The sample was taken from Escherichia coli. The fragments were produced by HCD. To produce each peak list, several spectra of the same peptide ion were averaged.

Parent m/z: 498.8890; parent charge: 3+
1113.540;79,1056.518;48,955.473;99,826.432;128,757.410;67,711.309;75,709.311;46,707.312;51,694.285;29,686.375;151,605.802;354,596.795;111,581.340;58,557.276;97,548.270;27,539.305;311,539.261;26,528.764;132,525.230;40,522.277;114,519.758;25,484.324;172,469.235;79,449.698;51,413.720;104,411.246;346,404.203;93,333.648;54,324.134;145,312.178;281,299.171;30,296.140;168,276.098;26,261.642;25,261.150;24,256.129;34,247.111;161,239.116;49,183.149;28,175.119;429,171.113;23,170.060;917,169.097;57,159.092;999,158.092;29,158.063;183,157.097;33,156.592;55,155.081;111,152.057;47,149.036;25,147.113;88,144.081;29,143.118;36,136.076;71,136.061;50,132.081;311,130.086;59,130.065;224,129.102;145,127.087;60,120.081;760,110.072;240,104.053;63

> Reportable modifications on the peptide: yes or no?
Yes. To be listed: phosphorylation on S6.

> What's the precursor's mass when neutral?
First m/z − 1.00728, then × 3: 1493.645 Da.

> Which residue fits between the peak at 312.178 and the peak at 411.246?
For a gap of 99.068, the match is valine (V), with residue mass 99.068.

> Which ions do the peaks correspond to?
175.119 -> y1, 312.178 -> y2, 156.592 -> y2^2, 411.246 -> y3, 539.305 -> y4, 686.375 -> y5, 757.410 -> y6, 158.092 -> y1-17, 522.277 -> y4-17, 261.642 -> y4-17^2, 826.432 -> y7-98, 413.720 -> y7-98^2, 955.473 -> y8-98, 1056.518 -> y9-98, 528.764 -> y9-98^2, 1113.540 -> y10-98, 557.276 -> y10-98^2, 605.802 -> y11-98^2, 711.309 -> b7-98, 127.087 -> internal-PG-28, 155.081 -> internal-PG, 256.129 -> internal-PGT, 110.072 -> Imm-H, 120.081 -> Imm-F, 159.092 -> Imm-W

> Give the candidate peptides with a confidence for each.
{"WPGTES[Phospho]AFQVHR": "secure, 99%"}

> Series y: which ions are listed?
y1, y2, y3, y4, y5 and y6.